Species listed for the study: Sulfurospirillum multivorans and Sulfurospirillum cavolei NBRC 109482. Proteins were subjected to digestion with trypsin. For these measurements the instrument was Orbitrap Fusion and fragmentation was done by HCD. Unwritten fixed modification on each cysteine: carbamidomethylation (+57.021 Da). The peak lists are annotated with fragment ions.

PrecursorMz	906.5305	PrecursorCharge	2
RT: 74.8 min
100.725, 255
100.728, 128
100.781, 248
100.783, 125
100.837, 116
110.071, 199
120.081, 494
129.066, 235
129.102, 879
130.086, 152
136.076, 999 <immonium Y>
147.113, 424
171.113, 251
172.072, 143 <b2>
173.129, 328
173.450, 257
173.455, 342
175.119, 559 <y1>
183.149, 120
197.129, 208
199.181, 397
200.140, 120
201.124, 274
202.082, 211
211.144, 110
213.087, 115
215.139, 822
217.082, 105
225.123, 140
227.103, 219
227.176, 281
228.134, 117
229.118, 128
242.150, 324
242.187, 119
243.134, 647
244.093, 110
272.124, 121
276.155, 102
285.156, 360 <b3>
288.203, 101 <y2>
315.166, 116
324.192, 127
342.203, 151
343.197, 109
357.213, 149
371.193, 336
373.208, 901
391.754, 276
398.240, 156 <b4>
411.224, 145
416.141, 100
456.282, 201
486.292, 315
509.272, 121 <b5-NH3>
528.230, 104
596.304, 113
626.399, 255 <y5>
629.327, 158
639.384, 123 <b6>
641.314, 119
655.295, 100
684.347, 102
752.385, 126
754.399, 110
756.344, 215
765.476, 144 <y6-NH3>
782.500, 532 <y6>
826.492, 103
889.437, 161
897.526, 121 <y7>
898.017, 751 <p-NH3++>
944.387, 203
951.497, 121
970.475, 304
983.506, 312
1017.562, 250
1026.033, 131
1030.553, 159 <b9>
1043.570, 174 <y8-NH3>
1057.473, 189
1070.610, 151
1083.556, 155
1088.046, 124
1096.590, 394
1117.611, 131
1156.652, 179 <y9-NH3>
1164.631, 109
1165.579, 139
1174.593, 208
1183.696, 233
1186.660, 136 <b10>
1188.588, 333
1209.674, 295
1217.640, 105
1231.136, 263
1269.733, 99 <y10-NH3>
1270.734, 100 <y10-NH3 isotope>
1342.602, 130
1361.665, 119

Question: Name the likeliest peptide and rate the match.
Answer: NGLLQLLYDRPIQLR
Certainty: 0.99
Probable second peptide in the scan: SINSNIIQELTIIPEK, charge 2, m/z 906.51; its peaks: 147.113 (y1), 201.124 (b2), 276.155 (y2), 315.166 (b3), 373.208 (y3), 486.292 (y4), 629.327 (b6), 1070.610 (y9), 1183.696 (y10)